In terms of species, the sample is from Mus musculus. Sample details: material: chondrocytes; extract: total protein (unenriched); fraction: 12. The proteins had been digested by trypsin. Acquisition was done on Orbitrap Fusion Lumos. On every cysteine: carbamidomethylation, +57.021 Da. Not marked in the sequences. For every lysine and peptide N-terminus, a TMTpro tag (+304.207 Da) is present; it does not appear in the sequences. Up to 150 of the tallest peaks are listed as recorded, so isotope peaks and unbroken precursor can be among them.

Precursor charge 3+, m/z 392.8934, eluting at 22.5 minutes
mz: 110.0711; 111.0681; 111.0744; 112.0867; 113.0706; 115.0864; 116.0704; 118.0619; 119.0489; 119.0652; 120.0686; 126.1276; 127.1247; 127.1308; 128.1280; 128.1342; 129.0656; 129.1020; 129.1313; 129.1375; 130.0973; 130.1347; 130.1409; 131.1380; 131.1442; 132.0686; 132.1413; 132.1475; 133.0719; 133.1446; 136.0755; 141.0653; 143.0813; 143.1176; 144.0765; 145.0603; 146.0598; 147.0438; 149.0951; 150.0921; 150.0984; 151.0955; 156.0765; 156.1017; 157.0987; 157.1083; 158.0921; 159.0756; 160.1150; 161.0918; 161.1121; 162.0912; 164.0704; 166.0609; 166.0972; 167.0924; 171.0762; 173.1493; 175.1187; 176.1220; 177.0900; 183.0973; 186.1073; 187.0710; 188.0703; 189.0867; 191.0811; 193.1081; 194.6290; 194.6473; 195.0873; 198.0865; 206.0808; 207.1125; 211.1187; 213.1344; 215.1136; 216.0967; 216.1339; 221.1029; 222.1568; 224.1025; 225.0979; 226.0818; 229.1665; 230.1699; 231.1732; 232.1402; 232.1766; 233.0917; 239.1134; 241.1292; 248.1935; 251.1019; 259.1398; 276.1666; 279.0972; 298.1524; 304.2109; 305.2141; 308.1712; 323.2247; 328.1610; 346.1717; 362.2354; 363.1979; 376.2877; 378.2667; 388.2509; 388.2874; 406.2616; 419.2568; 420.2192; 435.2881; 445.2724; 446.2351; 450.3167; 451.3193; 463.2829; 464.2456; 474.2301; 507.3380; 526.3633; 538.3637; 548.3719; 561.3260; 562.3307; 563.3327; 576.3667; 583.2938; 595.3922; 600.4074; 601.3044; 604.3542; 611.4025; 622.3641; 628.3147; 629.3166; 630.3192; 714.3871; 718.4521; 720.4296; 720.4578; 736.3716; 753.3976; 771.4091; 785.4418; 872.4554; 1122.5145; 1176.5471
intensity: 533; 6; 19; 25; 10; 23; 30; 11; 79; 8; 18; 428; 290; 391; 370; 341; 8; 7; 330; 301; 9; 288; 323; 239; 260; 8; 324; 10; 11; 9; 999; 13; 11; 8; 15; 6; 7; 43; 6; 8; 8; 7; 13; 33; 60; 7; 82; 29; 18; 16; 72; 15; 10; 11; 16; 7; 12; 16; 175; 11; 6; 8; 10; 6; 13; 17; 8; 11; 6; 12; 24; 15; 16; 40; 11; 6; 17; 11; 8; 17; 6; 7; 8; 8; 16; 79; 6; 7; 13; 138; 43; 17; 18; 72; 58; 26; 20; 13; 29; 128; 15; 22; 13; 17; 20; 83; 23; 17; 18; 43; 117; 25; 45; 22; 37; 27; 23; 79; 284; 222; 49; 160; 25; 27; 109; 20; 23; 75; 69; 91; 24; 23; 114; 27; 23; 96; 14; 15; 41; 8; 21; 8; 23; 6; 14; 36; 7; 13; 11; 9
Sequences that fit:
1. TGIHTSTR	near certain, 99%
PTMs: only the fixed ones
Calculated monoisotopic mass: 1175.6583 Da
Explained intensity: 64%
Backbone bonds with an ion: 7 of 7
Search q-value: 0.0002
Protein: U4/U6 small nuclear ribonucleoprotein Prp3 (Prpf3, Q922U1)
Protein positions: 362-369
Organism: Mus musculus
Stretches of unproven order: none
Interpreted peaks:
immonium H: 110.0711
immonium H+i: 111.0744
immonium R-NH3: 112.0867
tag reporter: 126.1276
tag reporter: 127.1247
tag reporter: 127.1308
tag reporter: 128.1280
tag reporter: 128.1342
tag reporter: 129.1313
tag reporter: 129.1375
tag reporter: 130.1347
tag reporter: 130.1409
tag reporter: 131.1380
tag reporter: 131.1442
tag reporter: 132.1413
tag reporter: 132.1475
tag reporter: 133.1446
y1-H2O: 157.1083
y1-NH3: 158.0921
y1: 175.1187
y1+i: 176.1220
y2-NH3: 259.1398
y2: 276.1666
cleaved tag: 305.2141
internal GIH: 308.1712
y3-NH3: 346.1717
y3: 363.1979
a1: 378.2667
b1: 406.2616
a2: 435.2881
b2-H2O: 445.2724
y4-H2O: 446.2351
b2: 463.2829
y4: 464.2456
a3: 548.3719
b3: 576.3667
y5-H2O: 583.2938
y5: 601.3044
y6: 714.3871
y7-H2O: 753.3976
y7: 771.4091